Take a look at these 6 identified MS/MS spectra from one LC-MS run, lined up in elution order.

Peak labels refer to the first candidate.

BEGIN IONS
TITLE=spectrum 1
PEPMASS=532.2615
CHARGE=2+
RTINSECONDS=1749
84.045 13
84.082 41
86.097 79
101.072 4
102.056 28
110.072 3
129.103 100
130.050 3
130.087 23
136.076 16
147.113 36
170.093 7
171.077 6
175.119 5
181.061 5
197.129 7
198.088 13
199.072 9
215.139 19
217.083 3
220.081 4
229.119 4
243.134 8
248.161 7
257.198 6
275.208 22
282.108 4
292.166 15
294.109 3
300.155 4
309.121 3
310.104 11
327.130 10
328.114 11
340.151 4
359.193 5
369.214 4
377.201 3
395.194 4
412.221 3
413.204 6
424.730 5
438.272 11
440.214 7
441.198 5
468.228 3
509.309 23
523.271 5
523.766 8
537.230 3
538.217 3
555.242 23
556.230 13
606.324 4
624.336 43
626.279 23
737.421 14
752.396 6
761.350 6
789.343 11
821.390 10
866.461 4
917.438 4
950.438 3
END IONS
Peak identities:
147.113: y1 +K
248.161: y2 +T
377.201: y3 +E
821.390: y7
950.438: y8 +E
243.134: b2 +LE
129.103: y1-H2O
130.087: y1-NH3
359.193: y3-H2O
340.151: b3-H2O
215.139: a2
84.045: immonium E-H2O
84.082: immonium K-NH3
86.097: immonium L/I
102.056: immonium E
Leading candidate: LEDETVETK
Confidence in the match: 0.99
Chemical formula: C44H74N10O20; Theoretical neutral mass: 1062.5081 Da; Intensity explained: 47%; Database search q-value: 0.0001

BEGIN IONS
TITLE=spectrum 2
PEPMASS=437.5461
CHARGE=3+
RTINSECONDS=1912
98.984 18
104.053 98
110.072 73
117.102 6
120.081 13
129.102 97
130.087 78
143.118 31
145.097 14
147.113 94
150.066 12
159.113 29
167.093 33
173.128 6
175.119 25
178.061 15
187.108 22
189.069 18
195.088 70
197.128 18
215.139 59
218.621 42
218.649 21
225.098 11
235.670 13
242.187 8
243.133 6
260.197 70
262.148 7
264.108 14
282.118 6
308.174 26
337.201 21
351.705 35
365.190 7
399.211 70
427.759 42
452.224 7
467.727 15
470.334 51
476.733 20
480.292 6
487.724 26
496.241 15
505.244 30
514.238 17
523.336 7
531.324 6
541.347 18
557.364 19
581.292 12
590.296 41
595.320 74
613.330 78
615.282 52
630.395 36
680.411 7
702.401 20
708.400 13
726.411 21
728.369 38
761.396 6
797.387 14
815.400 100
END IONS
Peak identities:
175.119: y1 +R
262.148: y2 +S
399.211: y3 +H
514.238: y4 +D
615.282: y5 +T
728.369: y6 +I
815.400: y7 +S
476.733: y8^2+ +H
505.244: y9^2+ +G
590.296: y11^2+ +GI
189.069: b2 +MG
496.241: b5 +IGH
797.387: b8 +SIT
467.727: y8-H2O^2+
581.292: y11-H2O^2+
264.108: int(GHS-H2O)
282.118: int(GHS)
308.174: int(IGH)
365.190: int(GIGH)
104.053: immonium M
110.072: immonium H
Leading candidate: MGIGHSITDHSR
Confidence in the match: 0.99
Chemical formula: C53H87N19O18S; Theoretical neutral mass: 1309.6197 Da; Intensity explained: 35%; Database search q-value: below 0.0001

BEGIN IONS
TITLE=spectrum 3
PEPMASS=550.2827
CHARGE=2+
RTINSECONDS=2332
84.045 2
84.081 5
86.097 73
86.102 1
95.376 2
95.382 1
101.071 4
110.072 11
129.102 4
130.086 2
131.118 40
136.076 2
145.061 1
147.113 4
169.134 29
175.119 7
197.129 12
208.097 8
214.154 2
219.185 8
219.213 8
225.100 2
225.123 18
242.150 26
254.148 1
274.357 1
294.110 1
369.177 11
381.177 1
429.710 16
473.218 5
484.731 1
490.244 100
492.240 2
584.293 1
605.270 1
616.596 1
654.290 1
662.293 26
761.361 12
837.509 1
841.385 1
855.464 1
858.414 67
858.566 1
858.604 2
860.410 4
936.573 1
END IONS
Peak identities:
175.119: y1 +R
490.244: y4 +PSM
605.270: y5 +D
662.293: y6 +G
761.361: y7 +V
858.414: y8 +P
429.710: y8^2+
242.150: b2 +LQ
473.218: y4-NH3
841.385: y8-NH3
484.731: y9-H2O^2+
225.123: b2-NH3
214.154: a2
169.134: int(PV-CO)
197.129: int(PV)
254.148: int(PVG)
369.177: int(PVGD)
84.045: immonium Q-NH3
86.097: immonium L/I
101.071: immonium Q
Leading candidate: LQPVGDPSMR
Confidence in the match: 0.99
Chemical formula: C46H78N14O15S; Theoretical neutral mass: 1098.5492 Da; Intensity explained: 78%; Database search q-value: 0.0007; Protein's organism: Drosophila melanogaster

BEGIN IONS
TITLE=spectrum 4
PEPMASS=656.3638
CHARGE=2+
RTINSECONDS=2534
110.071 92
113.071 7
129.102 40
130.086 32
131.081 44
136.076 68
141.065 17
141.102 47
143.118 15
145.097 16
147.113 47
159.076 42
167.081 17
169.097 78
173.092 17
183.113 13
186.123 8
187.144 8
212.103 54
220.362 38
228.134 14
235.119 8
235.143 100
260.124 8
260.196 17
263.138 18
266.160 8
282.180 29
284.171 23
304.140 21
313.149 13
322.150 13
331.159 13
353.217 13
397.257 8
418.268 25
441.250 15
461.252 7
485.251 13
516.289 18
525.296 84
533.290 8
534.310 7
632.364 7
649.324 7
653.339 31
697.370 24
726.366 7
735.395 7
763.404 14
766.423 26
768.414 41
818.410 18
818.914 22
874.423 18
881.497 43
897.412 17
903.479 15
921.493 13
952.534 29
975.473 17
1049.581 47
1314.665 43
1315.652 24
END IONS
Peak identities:
147.113: y1 +K
284.171: y2 +H
397.257: y3 +I
534.310: y4 +H
697.370: y5 +Y
768.414: y6 +A
881.497: y7 +L
441.250: y7^2+
952.534: y8 +A
1049.581: y9 +P
525.296: y9^2+
263.138: b2 +YV
129.102: y1-H2O
130.086: y1-NH3
266.160: y2-H2O
235.143: a2
141.102: int(PA-CO)
169.097: int(PA)
282.180: int(PAL)
353.217: int(PALA)
485.251: int(LAYH)
653.339: int(PALAYH)
110.071: immonium H
136.076: immonium Y
Leading candidate: YVPALAYHIHK
Confidence in the match: 0.99
Chemical formula: C64H94N16O14; Theoretical neutral mass: 1310.7135 Da; Intensity explained: 57%; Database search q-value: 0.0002; Protein's organism: Drosophila melanogaster

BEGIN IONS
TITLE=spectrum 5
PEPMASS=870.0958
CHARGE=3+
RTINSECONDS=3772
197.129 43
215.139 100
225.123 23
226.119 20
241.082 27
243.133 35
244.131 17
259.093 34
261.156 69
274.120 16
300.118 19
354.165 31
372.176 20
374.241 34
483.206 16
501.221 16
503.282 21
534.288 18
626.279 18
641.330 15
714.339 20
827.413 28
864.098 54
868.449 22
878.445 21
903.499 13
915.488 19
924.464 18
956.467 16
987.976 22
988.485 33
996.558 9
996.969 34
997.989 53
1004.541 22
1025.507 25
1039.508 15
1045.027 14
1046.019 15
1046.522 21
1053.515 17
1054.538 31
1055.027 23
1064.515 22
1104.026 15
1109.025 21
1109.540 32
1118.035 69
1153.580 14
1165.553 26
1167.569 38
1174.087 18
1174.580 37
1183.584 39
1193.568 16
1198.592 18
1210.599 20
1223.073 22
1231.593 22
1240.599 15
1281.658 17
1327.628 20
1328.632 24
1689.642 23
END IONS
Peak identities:
534.288: y5
878.445: y8 +NMV
1064.515: y9 +W
1165.553: y10 +T
1328.632: y11 +Y
868.449: b8
1167.569: b11 +PSD
1231.593: b22^2+
1046.522: y9-H2O
1153.580: y20-NH3^2+
1223.073: b22-NH3^2+
864.098: prec-H2O^3+
Leading candidate: LDGREPVTPSDIYTWNMVTGTQK
Confidence in the match: 0.90
Chemical formula: C114H178N30O38S; Theoretical neutral mass: 2607.2639 Da; Intensity explained: 18%; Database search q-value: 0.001

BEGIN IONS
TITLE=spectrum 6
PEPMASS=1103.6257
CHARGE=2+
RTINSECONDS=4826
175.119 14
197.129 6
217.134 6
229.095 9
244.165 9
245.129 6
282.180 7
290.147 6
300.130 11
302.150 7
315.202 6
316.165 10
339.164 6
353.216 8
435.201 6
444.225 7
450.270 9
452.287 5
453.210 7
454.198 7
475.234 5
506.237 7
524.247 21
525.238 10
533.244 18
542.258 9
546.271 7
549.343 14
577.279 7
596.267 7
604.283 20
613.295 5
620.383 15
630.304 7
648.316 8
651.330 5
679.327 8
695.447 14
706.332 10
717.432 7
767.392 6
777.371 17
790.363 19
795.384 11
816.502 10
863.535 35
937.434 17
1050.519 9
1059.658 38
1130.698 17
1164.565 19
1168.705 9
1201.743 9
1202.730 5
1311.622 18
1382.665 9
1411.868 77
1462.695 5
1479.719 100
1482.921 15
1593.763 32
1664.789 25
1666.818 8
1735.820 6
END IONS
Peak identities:
244.165: y2 +PK
315.202: y3 +A
695.447: y7
863.535: y9 +PA
1059.658: y11 +PV
1130.698: y12 +A
1201.743: y13 +A
1411.868: y15 +PL
1482.921: y16 +A
506.237: b5
795.384: b8 +FAA
706.332: b7-H2O
777.371: b8-H2O
767.392: a8
282.180: int(APL)
302.150: int(FGP)
316.165: int(PFA)
353.216: int(AAPL)
450.270: int(PLAAP)
452.287: int(PLAVA)
549.343: int(PLAAPV)
Leading candidate: FGFGPFAAPLAAPVPAPLAVAPK
Confidence in the match: 0.90
Chemical formula: C110H164N24O24; Theoretical neutral mass: 2205.2350 Da; Intensity explained: 38%; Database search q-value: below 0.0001; Protein's organism: Drosophila melanogaster

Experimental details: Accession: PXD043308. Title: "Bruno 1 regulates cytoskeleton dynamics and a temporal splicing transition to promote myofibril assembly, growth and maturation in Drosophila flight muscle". Sampled organism(s): Drosophila melanogaster. The digest was prepared with trypsin. The mass spectrometer used was Q Exactive HF, with HCD as the fragmentation method.